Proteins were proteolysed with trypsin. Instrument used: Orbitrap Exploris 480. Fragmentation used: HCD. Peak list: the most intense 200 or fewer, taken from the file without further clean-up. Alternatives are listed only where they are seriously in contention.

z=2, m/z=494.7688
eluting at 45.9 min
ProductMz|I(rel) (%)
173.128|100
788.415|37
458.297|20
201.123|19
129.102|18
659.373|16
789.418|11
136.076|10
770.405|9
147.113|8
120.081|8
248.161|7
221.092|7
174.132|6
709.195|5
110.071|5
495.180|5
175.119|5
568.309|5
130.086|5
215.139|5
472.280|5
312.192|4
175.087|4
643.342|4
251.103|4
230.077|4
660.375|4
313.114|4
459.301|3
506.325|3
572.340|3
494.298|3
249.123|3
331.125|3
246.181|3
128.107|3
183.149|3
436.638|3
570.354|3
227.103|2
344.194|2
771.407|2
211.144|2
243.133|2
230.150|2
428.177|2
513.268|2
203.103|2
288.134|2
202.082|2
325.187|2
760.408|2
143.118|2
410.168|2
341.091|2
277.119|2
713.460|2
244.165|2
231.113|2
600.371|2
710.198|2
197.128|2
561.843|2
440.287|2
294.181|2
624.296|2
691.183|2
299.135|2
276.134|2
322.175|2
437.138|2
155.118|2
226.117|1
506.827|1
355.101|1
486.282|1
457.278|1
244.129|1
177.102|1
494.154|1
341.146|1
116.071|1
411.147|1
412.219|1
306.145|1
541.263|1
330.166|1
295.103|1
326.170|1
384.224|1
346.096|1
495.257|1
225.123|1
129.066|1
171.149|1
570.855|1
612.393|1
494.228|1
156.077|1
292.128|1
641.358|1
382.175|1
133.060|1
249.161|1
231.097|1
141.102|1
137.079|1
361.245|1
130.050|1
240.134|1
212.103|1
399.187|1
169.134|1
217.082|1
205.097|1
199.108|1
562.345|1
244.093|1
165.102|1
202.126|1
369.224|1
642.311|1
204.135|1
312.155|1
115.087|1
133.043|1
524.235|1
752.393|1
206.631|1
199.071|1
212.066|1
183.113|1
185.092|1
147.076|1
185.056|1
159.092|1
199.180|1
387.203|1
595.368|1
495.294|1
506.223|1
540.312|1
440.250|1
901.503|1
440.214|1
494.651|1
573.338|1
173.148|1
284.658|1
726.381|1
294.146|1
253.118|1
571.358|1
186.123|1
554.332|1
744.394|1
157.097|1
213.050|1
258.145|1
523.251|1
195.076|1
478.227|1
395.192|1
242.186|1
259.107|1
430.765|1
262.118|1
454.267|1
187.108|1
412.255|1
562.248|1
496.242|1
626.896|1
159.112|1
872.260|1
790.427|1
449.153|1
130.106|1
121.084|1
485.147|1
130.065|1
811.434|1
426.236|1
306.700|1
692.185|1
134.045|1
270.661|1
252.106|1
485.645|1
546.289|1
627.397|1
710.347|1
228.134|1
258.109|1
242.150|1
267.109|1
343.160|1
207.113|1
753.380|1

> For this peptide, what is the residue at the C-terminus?
Lysine, K.

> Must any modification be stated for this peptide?
No.

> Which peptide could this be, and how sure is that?
SLESNPLTK (firm)

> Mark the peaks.
y1	147.113
y2	248.161
y3	361.245
y4	458.297
y5	572.340
y6	659.373
y7	788.415
y8	901.503
b2	201.123
b3	330.166
y1-H2O	129.102
y1-NH3	130.086
y2-H2O	230.150
y4-H2O	440.287
y5-H2O	554.332
y6-H2O	641.358
y7-H2O	770.405
b2-H2O	183.113
b3-H2O	312.155
b4-H2O	399.187
a2	173.128
internal PL-CO	183.149
internal LT-H2O	197.128
internal ES-H2O	199.071
internal SN	202.082
internal PL	211.144
internal NP	212.103
internal LT	215.139
internal ES	217.082
internal LE-H2O	225.123
internal LE	243.133
internal PLT-H2O	294.181
internal SNP	299.135
internal PLT	312.192
internal ESN-H2O	313.114
internal NPL	325.187
internal ESN	331.125
internal SNPL	412.219
internal NPLT	426.236
internal ESNP	428.177
a2 isotope	174.132
b2 isotope	202.126
y4 isotope	459.301
y6 isotope	660.375
y7-H2O isotope	771.407
y7 isotope	789.418
y7 2nd isotope	790.427